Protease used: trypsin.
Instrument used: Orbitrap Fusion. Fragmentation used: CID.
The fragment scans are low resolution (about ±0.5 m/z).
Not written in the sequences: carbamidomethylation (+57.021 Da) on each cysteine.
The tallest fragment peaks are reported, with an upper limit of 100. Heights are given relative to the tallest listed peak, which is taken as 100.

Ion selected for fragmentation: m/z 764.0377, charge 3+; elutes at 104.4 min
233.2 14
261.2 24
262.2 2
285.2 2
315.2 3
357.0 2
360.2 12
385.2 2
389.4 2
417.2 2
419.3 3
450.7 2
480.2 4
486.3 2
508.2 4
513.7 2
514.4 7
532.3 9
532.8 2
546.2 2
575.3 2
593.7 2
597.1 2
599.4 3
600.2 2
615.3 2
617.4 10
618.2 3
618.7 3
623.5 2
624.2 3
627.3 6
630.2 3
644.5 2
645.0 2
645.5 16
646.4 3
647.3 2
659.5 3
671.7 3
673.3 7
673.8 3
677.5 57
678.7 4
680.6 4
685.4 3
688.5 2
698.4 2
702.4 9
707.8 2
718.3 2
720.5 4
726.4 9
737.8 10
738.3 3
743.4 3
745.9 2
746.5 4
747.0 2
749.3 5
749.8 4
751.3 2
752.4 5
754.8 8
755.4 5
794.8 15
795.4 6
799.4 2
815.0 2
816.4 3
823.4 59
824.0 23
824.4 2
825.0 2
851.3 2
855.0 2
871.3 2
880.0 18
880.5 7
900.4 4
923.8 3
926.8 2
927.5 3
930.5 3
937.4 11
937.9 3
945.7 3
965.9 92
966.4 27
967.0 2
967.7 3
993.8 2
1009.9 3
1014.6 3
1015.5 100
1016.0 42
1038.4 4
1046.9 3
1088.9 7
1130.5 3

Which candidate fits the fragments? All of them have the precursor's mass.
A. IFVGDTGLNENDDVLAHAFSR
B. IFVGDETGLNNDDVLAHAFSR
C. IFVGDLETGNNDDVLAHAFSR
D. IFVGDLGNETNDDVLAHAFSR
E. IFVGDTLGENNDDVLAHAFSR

Candidate D.

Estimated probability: 99%
Marked peaks:
| m/z | ion |
|---|---|
| 480.2 | y4+ |
| 617.4 | y5+ +H |
| 1015.5 | y9+ |
| 1130.5 | y10+ +D |
| 737.8 | y13++ +ETN |
| 794.8 | y14++ +N |
| 823.4 | y15++ +G |
| 880.0 | y16++ +L |
| 937.4 | y17++ +D |
| 965.9 | y18++ +G |
| 677.5 | y19+++ +V |
| 726.4 | y20+++ +F |
| 261.2 | b2+ +IF |
| 360.2 | b3+ +V |
| 417.2 | b4+ +G |
| 532.3 | b5+ +D |
| 645.5 | b6+ +L |
| 702.4 | b7+ +G |
| 816.4 | b8+ +N |
| 799.4 | b8-NH3+ |
| 927.5 | b9-H2O+ |
| 233.2 | a2+ |
| 618.2 | y5+ isotope |
| 646.4 | b6+ isotope |